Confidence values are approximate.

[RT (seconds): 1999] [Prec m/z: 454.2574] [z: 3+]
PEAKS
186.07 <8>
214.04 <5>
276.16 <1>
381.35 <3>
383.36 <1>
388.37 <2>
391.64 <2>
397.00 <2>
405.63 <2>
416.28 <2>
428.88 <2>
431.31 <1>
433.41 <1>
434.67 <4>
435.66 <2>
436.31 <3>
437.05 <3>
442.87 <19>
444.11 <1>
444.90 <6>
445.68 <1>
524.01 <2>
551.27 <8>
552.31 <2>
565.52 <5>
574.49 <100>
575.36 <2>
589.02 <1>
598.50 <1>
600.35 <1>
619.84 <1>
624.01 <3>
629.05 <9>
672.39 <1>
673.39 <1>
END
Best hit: NVTREPIYIQK
Probability correct: 99%
PTMs: none
Formula: C61H101N17O18
Calculated monoisotopic mass: 1359.7510 Da
Precursor mass error: -0.5 ppm
Explained intensity: 63%
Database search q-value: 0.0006
Measured neutral mass: 1359.750 Da
Marked peaks: 388.37 = y3, 551.27 = y4, 381.35 = y6^2+, 524.01 = y8^2+, 574.49 = y9^2+, 624.01 = y10^2+, 214.04 = b2, 186.07 = a2, 552.31 = y4 isotope

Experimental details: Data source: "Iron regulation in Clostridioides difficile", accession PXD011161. The sample is from Clostridioides difficile 050-P50-2011. Sample details: material: cells (cytoplasmic proteome); genotype: wild type; treatment: low iron; dose: 0.2 µM iron; time: exponential growth phase; medium: Clostridium difficile minimal medium (CDMM). Digestion was done with trypsin. The mass spectrometer used was LTQ Orbitrap Elite, with CID as the fragmentation method. Fragment masses are of low resolution, good to about 0.5 m/z.